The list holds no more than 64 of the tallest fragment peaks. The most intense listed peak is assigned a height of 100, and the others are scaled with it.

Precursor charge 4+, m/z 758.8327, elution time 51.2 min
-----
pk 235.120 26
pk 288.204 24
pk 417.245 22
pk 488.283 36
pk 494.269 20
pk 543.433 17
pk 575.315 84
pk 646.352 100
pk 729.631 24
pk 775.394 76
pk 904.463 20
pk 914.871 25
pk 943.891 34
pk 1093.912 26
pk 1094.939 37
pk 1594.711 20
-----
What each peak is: [(288.20, "y2"), (417.25, "y3"), (488.28, "y4"), (575.32, "y5"), (646.35, "y6"), (775.39, "y7"), (943.89, "b17²⁺"), (729.63, "b20³⁺"), (235.12, "internal PH")]
Interpretation: STPHVAEPAENEHDEQDENGAEASAELR
Confidence in the match: 90%
Close rivals: none
Modifications: none; Formula: C122H186N38O53; Theoretical neutral mass: 3031.3027 Da; Error: -0.3 ppm; Intensity explained: 72%; Cleavages seen: 8 of 27; From protein: Moesin (Msn, P26041); Protein's organism: Mus musculus; Neutral mass: 3031.302 Da; Cleavage: one end was not made by the enzyme; Residues whose order the peaks leave open: S1-D17, E18-G20, L27-R28

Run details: Taxonomy: Mus musculus. The digesting enzyme was trypsin. Instrument: Orbitrap Exploris 480 (fragmentation by HCD).